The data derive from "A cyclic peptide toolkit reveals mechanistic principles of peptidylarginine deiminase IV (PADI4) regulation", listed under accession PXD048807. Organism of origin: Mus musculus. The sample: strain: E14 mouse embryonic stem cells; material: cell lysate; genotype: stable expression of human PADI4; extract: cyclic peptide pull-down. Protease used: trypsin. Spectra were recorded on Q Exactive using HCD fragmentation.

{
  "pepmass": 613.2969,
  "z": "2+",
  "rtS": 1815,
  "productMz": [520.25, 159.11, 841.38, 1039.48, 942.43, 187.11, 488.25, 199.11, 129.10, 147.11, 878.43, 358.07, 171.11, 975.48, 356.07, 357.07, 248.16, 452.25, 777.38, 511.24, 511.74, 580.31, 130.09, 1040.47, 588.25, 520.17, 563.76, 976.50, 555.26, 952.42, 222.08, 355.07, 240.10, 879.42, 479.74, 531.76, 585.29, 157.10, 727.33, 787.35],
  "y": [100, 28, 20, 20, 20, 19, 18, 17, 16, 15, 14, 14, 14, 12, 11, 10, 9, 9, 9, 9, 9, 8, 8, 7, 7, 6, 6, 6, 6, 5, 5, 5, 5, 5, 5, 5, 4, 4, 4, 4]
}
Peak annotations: y(1)-H2O (129.10), y(1)-NH3 (130.09), y(1) (147.11), a(2) (159.11), internal-PT-CO (171.11), b(2) (187.11), internal-PT (199.11), y(2) (248.16), y(4) (452.25), y(9)-CH4SO++ (488.25), y(9)-H2O++ (511.24), y(9)-NH3++ (511.74), y(9)++ (520.25), y(10)-CH4SO++ (531.76), y(10)-NH3++ (555.26), y(10)++ (563.76), y(5) (580.31), internal-PTNM(+15.99)Q (588.25), y(7) (841.38), y(8)-CH4SO (878.43), y(8) (942.43), y(9)-CH4SO (975.48), y(9) (1039.48)
Sequence: VSPTNM(+15.99)QGFTK [almost certain, 99%]
Modified residues: oxidation on M6 | Matched intensity: 78% | Cleavages seen: 8 of 10 | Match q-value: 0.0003 | Neutral mass: 1224.579 Da